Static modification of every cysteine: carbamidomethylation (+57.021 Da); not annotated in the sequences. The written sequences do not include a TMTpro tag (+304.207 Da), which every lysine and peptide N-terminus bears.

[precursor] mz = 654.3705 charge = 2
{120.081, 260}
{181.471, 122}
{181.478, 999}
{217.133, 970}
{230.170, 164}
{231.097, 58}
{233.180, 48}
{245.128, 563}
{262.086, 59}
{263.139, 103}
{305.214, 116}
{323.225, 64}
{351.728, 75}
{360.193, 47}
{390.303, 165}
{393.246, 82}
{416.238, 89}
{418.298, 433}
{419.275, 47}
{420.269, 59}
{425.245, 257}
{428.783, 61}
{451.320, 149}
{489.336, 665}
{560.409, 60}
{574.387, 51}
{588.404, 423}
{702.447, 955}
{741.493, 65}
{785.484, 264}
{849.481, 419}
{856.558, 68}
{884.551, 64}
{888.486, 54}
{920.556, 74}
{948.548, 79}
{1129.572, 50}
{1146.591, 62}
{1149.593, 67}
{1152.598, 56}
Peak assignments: 263.139: y2, 360.193: y3, 418.298: b1, 489.336: b2, 588.404: b3, 702.447: b4, 849.481: b5, 948.548: b6, 245.128: y2-H2O, 785.484: b5-CH4SO, 884.551: b6-CH4SO, 390.303: a1, 560.409: a3, 920.556: a6, 262.086: internal NM(ox), 120.081: immonium F, 305.214: whole tag
Top candidate: LAVNM(ox)VPFP, confident, 99%
Mods: oxidation on M5
Elemental formula: C55[13C]7H99N11[15N]2O15S
Monoisotopic mass: 1306.7280 Da
Error: -1.2 ppm
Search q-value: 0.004
Order not fixed by the main ion series: F8-P9

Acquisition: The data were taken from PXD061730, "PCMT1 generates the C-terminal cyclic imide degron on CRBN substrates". Species in the dataset: Homo sapiens and Mus musculus. Sample details: run type: fraction series; material: hippocampus; tmt channels: wild type and Crbn knockout mice (4 each); fraction: 4. The digesting enzyme was trypsin. The fragmentation method was HCD, and the measurements were made on Orbitrap Eclipse.